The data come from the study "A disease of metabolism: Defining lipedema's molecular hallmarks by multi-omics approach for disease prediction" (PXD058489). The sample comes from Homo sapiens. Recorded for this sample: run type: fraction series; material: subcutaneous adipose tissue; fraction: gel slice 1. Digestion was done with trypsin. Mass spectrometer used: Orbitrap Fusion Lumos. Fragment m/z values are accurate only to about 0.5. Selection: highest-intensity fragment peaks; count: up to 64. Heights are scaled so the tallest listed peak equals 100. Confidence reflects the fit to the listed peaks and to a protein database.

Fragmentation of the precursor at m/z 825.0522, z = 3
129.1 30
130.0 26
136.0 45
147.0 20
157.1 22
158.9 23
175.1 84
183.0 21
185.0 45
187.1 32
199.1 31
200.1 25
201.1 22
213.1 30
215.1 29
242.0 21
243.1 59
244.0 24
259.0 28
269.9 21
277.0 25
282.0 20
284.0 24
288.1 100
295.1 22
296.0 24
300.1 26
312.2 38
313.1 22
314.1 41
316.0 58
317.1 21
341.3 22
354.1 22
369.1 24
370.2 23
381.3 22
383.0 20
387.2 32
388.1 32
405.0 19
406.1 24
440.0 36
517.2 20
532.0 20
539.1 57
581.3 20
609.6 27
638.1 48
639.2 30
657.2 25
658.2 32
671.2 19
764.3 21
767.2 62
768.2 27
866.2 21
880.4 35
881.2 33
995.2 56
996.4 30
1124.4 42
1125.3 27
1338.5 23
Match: WLAEM[Oxidation]EM[Oxidation]PDTLEDLEVVQHR
Conf.: very strong
Also possible: none in contention
Mods: oxidation on M5 and oxidation on M7
Share of listed intensity explained: 34%
Bonds covered: 11 of 19
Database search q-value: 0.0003
Species: Homo sapiens
Precursor neutral mass: 2472.135 Da
Residues whose order the peaks leave open: W1-L2, A3-D9, T10-L11
What each peak is: 158.9 is W immonium, 175.1 is y1, 269.9 is y4^2+, 282.0 is b2-H2O, 300.1 is b2, 312.2 is y2, 440.0 is y3, 539.1 is y4, 609.6 is y15^3+ or b10-H2O^2+, 638.1 is y5, 767.2 is y6, 768.2 is y6 isotope, 880.4 is y7, 995.2 is y8, 996.4 is y8 isotope, 1124.4 is y9, 1125.3 is y9 isotope, 1338.5 is y11